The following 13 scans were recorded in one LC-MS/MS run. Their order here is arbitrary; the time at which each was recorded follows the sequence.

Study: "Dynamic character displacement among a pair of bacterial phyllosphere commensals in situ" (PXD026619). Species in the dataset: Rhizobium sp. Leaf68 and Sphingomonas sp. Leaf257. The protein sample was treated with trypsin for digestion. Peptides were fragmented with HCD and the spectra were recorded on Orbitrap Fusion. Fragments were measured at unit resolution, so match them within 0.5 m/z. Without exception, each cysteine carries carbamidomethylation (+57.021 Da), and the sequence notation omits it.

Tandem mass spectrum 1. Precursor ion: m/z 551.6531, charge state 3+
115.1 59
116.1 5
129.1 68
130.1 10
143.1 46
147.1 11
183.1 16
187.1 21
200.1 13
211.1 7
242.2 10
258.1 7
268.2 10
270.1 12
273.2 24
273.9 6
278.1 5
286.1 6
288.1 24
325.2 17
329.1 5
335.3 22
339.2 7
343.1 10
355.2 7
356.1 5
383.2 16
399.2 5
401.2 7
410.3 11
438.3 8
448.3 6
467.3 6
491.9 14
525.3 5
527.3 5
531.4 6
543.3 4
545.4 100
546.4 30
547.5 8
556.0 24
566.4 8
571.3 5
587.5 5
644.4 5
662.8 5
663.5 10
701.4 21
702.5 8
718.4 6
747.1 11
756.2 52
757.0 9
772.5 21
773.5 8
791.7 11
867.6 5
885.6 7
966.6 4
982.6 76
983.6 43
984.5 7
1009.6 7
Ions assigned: 147.1: y1 +K, 278.1: y2 +M, 335.3: y3 +G, 448.3: y4 +I, 545.4: y5 +P, 273.2: y5^2, 644.4: y6 +V, 701.4: y7 +G, 772.5: y8 +A, 885.6: y9 +L, 982.6: y10 +P, 491.9: y10^2, 556.0: y11^2 +K, 756.2: y15^2, 791.7: y16^2 +A, 143.1: b2 +AA, 200.1: b3 +G, 329.1: b4 +E, 543.3: b6 +TL, 1009.6: b11, 129.1: y1-H2O, 527.3: y5-H2O, 718.4: y14-H2O^2, 747.1: y15-H2O^2, 525.3: b6-H2O, 115.1: a2, 546.4: y5+i, 702.5: y7+i, 773.5: y8+i, 983.6: y10+i
Top hit: AAGETLKPLAGVPIGMK
Confidence: 99%
Elution time: 69.1 minutes

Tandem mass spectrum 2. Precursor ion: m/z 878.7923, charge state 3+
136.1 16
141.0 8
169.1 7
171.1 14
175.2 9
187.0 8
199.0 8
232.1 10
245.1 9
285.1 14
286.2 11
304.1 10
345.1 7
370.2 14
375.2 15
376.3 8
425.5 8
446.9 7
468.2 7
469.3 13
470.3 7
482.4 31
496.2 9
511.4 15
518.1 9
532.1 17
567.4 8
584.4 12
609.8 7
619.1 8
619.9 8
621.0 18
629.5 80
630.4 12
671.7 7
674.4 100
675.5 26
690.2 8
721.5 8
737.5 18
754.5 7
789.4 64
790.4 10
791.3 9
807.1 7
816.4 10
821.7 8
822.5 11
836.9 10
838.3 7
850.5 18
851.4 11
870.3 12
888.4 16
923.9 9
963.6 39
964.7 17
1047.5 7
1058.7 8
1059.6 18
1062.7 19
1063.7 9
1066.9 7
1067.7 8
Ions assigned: 175.2: y1 +R, 304.1: y2 +E, 375.2: y3 +A, 674.4: y6 +PAM, 789.4: y7 +D, 888.4: y8 +V, 1059.6: y10 +GN, 629.5: y12^2 +PT, 171.1: b2 +AV, 511.4: b5 +IAR, 737.5: b7 +PE, 850.5: b8 +L, 963.6: b9 +L, 482.4: b9^2, 532.1: b10^2 +V, 567.4: b11^2 +A, 1062.7: b10 or y20^2, 675.5: y6+i, 790.4: y7+i, 851.4: b8+i, 964.7: b9+i
Top hit: AVIARPELLVADEPTGNVDPAMAER
Confidence: 99%
Elution time: 75.3 minutes

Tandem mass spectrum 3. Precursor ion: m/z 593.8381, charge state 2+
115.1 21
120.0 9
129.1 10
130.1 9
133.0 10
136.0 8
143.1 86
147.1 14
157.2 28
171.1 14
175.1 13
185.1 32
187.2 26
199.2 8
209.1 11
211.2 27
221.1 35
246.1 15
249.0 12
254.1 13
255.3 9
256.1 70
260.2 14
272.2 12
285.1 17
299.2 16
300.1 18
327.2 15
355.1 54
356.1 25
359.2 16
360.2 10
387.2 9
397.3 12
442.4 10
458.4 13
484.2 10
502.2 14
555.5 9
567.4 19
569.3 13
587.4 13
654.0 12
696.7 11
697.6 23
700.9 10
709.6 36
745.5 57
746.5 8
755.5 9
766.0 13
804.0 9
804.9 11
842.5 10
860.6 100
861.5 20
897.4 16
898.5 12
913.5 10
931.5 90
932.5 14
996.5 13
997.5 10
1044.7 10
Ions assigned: 147.1: y1 +K, 260.2: y2 +L, 359.2: y3 +V, 458.4: y4 +V, 587.4: y5 +E, 745.5: y7 +GT, 860.6: y8 +D, 931.5: y9 +A, 1044.7: y10 +L, 143.1: b2 +AA, 256.1: b3 +L, 327.2: b4 +A, 442.4: b5 +D, 129.1: y1-H2O, 842.5: y8-H2O, 913.5: y9-H2O, 115.1: a2, 299.2: a4, 746.5: y7+i, 861.5: y8+i, 932.5: y9+i
Top hit: AALADGTEVVLK
Confidence: 99%
Elution time: 52.5 minutes

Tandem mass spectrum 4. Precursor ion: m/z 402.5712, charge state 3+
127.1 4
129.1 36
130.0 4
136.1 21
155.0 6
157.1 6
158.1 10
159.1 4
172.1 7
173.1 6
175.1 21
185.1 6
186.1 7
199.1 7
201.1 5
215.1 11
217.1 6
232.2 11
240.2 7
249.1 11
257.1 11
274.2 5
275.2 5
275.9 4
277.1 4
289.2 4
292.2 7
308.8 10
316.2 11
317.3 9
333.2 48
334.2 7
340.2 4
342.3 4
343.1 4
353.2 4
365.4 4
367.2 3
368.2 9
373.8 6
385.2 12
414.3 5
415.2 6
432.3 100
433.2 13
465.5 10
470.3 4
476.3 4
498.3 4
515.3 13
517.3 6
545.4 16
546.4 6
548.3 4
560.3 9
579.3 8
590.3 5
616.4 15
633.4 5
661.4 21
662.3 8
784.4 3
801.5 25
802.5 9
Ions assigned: 175.1: y1 +R, 232.2: y2 +G, 333.2: y3 +T, 432.3: y4 +V, 545.4: y5 +I, 616.4: y6 +A, 308.8: y6^2, 801.5: y8 +GQ, 465.5: y9^2 +K, 590.3: b5, 661.4: b6 +A, 157.1: y1-H2O, 158.1: y1-NH3, 215.1: y2-NH3, 316.2: y3-NH3, 414.3: y4-H2O, 249.1: a2, 136.1: imm(Y), 433.2: y4+i, 546.4: y5+i, 662.3: b6+i, 802.5: y8+i
Top hit: LYKGQAIVTGR
Confidence: 99%
Elution time: 26.9 minutes

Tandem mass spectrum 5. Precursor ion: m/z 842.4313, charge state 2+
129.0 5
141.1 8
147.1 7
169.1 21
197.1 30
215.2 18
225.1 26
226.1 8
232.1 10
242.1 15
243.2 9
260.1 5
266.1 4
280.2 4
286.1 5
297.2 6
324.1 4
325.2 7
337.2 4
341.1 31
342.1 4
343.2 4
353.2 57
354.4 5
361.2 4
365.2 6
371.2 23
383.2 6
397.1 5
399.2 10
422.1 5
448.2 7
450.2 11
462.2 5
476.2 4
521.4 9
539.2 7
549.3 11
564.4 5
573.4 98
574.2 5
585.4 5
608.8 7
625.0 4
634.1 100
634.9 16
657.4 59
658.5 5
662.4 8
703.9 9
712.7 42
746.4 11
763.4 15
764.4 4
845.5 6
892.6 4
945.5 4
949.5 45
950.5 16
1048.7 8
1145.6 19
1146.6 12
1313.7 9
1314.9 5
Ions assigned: 232.1: y2 +GR, 361.2: y3 +E, 462.2: y4 +T, 549.3: y5 +S, 662.4: y6 +L, 763.4: y7 +T, 892.6: y8 +E, 949.5: y9 +G, 1048.7: y10 +V, 1145.6: y11 +P, 573.4: y11^2, 608.8: y12^2 +A, 1313.7: y13 +P, 657.4: y13^2, 243.2: b2 +EL, 371.2: b3 +Q, 539.2: b5 +PA, 746.4: y7-NH3, 225.1: b2-H2O, 353.2: b3-H2O, 450.2: b4-H2O, 521.4: b5-H2O, 215.2: a2 or y2-NH3, 354.4: b3-H2O+i, 950.5: y9+i, 1146.6: y11+i
Top hit: ELQPAPVGETLSTEGR
Confidence: 99%
Elution time: 50.0 minutes

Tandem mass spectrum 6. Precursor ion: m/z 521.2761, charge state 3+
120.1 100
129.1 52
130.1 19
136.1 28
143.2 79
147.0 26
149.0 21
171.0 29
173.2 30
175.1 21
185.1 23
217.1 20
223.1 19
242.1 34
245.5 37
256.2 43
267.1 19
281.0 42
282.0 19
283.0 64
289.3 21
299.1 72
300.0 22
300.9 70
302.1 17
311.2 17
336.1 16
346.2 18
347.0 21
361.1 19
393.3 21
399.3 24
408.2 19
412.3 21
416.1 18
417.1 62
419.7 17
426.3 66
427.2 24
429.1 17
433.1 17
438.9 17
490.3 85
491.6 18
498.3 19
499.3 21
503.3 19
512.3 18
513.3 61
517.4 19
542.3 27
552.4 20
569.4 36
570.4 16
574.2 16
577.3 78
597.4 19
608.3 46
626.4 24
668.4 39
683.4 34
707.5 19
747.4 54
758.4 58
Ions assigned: 175.1: y1 +R, 393.3: y3 +AM(+15.99), 490.3: y4 +P, 577.3: y5 +S, 289.3: y5^2, 747.4: y7 +GL, 171.0: b2 +VA, 242.1: b3 +A, 597.4: b7, 668.4: b8 +A, 408.2: b9^2 +F, 143.2: a2, 498.3: a6, 120.1: imm(F)
Top hit: VAAVQGAAFGLSPAM(+15.99)R
Confidence: 99%
Elution time: 59.4 minutes

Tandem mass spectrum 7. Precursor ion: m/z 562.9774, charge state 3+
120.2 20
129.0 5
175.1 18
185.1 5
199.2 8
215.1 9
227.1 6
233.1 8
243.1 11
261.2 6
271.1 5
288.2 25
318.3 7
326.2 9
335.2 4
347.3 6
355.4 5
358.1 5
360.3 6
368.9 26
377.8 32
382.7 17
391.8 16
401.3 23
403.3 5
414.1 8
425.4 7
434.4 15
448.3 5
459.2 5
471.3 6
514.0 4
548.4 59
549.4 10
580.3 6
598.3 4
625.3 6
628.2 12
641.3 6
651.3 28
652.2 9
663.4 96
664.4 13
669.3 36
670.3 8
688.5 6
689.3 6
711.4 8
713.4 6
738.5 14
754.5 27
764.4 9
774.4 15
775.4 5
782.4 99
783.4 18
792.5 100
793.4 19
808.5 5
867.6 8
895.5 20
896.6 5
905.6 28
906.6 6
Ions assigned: 175.1: y1 +R, 288.2: y2 +L, 401.3: y3 +I, 548.4: y4 +F, 663.4: y5 +D, 792.5: y6 +E, 905.6: y7 +L, 808.5: y14^2, 129.0: b2 +AG, 414.1: b4 +ER, 471.3: b5 +G, 669.3: b7 +PT, 335.2: b7^2, 782.4: b8 +L, 391.8: b8^2, 895.5: b9 +L, 448.3: b9^2, 774.4: y6-H2O, 651.3: b7-H2O, 326.2: b7-H2O^2, 764.4: b8-H2O, 382.7: b8-H2O^2, 120.2: imm(F), 549.4: y4+i, 652.2: b7-H2O+i, 664.4: y5+i, 670.3: b7+i, 783.4: b8+i, 793.4: y6+i, 896.6: b9+i, 906.6: y7+i
Top hit: AGERGPTLLEDFILR
Confidence: 99%
Elution time: 99.8 minutes

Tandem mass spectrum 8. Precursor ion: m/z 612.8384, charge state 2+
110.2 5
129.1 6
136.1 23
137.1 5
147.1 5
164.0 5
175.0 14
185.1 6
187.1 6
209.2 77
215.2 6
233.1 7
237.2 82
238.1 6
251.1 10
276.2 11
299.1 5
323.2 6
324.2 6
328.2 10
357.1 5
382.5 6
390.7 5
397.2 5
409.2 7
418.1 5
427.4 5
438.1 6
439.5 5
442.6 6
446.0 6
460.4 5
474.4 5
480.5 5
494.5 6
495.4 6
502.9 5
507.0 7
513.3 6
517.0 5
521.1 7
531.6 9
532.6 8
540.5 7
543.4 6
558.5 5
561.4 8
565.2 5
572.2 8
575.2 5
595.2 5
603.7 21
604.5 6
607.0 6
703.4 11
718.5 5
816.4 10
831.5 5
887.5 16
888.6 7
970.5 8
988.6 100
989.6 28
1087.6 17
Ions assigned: 175.0: y1 +R, 474.4: y4 +LGE, 575.2: y5 +T, 703.4: y6 +Q, 816.4: y7 +I, 887.5: y8 +A, 988.6: y9 +T, 1087.6: y10 +V, 237.2: b2 +HV, 409.2: b4 +TA, 970.5: y9-H2O, 209.2: a2, 603.7: precursor-H2O^2, 888.6: y8+i, 989.6: y9+i
Top hit: HVTAIQTLGER
Confidence: 99%
Elution time: 32.3 minutes

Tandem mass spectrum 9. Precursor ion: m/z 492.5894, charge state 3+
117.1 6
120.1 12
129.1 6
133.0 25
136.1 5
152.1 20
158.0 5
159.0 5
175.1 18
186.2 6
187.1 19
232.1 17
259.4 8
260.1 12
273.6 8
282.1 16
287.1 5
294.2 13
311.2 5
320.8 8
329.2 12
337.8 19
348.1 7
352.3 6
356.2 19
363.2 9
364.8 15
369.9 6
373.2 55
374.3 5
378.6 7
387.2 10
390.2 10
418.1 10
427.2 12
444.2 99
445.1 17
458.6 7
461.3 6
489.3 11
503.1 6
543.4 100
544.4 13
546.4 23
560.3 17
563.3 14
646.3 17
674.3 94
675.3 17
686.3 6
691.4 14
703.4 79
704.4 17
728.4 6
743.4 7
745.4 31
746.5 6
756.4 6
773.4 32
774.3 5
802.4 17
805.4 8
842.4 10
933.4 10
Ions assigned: 175.1: y1 +R, 373.2: y3 +PT, 187.1: y3^2, 444.2: y4 +A, 543.4: y5 +V, 703.4: y6 +C, 352.3: y6^2, 802.4: y7 +V, 418.1: b3 +FRN, 489.3: b4 +A, 546.4: b5 +G, 273.6: b5^2, 674.3: b6 +Q, 337.8: b6^2, 773.4: b7 +V, 387.2: b7^2, 933.4: b8 +C, 356.2: y3-NH3, 686.3: y6-NH3, 287.1: b2-NH3, 756.4: b7-NH3, 390.2: a3, 461.3: a4, 329.2: b6-NH3^2 or b6-H2O^2, 120.1: imm(F), 374.3: y3+i, 445.1: y4+i, 544.4: y5+i, 675.3: b6+i, 704.4: y6+i, 774.3: b7+i
Top hit: FRNAGQVCVAPTR
Confidence: 99%
Elution time: 27.3 minutes

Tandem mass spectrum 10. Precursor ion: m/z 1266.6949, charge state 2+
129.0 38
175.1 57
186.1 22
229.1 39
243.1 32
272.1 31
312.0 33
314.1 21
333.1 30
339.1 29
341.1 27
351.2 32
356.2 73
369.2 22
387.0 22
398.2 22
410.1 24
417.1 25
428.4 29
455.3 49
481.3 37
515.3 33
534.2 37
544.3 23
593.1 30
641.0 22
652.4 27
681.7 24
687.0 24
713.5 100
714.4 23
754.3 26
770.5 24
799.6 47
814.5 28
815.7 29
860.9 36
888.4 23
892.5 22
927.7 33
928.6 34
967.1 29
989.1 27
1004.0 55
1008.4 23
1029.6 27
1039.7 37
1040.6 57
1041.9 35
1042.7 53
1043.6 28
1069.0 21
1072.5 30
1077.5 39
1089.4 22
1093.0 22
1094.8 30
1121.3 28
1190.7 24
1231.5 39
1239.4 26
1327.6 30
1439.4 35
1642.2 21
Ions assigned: 175.1: y1 +R, 333.1: y3 +TG, 713.5: y7, 814.5: y8 +T, 927.7: y9 +L, 1042.7: y10 +D, 1004.0: y20^2, 1039.7: y21^2 +A, 1089.4: y22^2 +V, 129.0: b2 +GA, 243.1: b3 +N, 356.2: b4 +L, 455.3: b5 +V, 339.1: b4-NH3, 1077.5: b12-NH3, 1190.7: b13-NH3, 714.4: y7+i, 1043.6: y10+i
Top hit: GANLVAGGTDTHLALVDLTPLGITGR
Confidence: 99%
Elution time: 102.2 minutes

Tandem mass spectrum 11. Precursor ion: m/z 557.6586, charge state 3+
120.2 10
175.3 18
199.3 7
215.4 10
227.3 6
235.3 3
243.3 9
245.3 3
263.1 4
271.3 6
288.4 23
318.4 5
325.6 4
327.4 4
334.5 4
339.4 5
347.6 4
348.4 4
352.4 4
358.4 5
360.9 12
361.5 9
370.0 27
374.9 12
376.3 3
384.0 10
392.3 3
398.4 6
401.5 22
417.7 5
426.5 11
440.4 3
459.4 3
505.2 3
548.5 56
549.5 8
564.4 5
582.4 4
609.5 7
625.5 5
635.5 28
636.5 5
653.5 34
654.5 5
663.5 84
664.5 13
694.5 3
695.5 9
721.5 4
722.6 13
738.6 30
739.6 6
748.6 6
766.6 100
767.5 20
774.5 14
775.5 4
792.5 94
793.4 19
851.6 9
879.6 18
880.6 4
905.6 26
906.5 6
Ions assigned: 175.3: y1 +R, 288.4: y2 +L, 401.5: y3 +I, 548.5: y4 +F, 663.5: y5 +D, 792.5: y6 +E, 905.6: y7 +L, 398.4: b4, 653.5: b7 +GPT, 327.4: b7^2, 766.6: b8 +L, 384.0: b8^2, 879.6: b9 +L, 440.4: b9^2, 271.3: y2-NH3, 774.5: y6-H2O, 635.5: b7-H2O, 748.6: b8-H2O, 374.9: b8-H2O^2, 120.2: imm(F), 549.5: y4+i, 654.5: b7+i, 664.5: y5+i, 767.5: b8+i, 793.4: y6+i, 880.6: b9+i, 906.5: y7+i
Top hit: AGLRGPTLLEDFILR
Confidence: 99%
Elution time: 103.0 minutes

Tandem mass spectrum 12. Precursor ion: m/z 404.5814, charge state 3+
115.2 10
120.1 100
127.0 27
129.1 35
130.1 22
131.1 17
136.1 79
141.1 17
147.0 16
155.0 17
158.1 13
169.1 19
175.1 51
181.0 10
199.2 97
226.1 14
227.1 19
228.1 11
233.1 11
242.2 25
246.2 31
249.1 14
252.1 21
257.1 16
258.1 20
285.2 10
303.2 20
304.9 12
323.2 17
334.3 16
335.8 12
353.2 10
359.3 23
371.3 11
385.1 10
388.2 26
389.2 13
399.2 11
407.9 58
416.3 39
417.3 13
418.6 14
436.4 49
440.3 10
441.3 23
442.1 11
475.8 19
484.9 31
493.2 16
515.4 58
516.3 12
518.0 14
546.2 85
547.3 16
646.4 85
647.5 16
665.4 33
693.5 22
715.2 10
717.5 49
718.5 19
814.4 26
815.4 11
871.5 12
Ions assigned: 175.1: y1 +R, 303.2: y2 +K, 416.3: y3 +L, 515.4: y4 +V, 258.1: y4^2, 646.4: y5 +M, 717.5: y6 +A, 359.3: y6^2, 814.4: y7 +P, 407.9: y7^2, 871.5: y8 +G, 436.4: y8^2, 227.1: b2 +LL, 158.1: y1-NH3, 285.2: y2-H2O, 323.2: b3-H2O, 199.2: a2, 417.3: y3+i, 516.3: y4+i, 647.5: y5+i, 718.5: y6+i, 815.4: y7+i
Top hit: LLNGPAMVLKR
Confidence: 99%
Elution time: 54.1 minutes

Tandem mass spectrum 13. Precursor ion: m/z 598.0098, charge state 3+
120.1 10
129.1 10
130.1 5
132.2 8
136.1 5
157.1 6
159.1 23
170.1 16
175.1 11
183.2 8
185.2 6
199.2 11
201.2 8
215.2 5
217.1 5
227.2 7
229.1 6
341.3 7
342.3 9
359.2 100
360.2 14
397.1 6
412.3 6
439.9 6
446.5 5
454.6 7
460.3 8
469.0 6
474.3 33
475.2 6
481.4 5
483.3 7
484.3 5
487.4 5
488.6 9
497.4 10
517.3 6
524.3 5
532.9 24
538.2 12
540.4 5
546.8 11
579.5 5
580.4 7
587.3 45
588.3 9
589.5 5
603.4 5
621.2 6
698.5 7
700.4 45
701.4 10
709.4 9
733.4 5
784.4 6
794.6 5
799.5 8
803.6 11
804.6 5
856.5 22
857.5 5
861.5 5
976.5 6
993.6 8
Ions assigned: 175.1: y1 +R, 359.2: y3 +PS, 474.3: y4 +D, 587.3: y5 +L, 700.4: y6 +L, 799.5: y7 +V, 856.5: y8 +G, 803.6: y15^2, 397.1: b3 +WPI, 199.2: b3^2, 412.3: b7^2, 469.0: b8^2 +L, 993.6: b9 +G, 497.4: b9^2, 546.8: b10^2 +V, 603.4: b11^2 +L, 341.3: y3-H2O, 976.5: b9-NH3, 488.6: b9-H2O^2, 159.1: imm(W), 360.2: y3+i, 475.2: y4+i, 588.3: y5+i, 701.4: y6+i, 857.5: y8+i
Top hit: WPIKNSPLGVLLDPSR
Confidence: 99%
Elution time: 99.4 minutes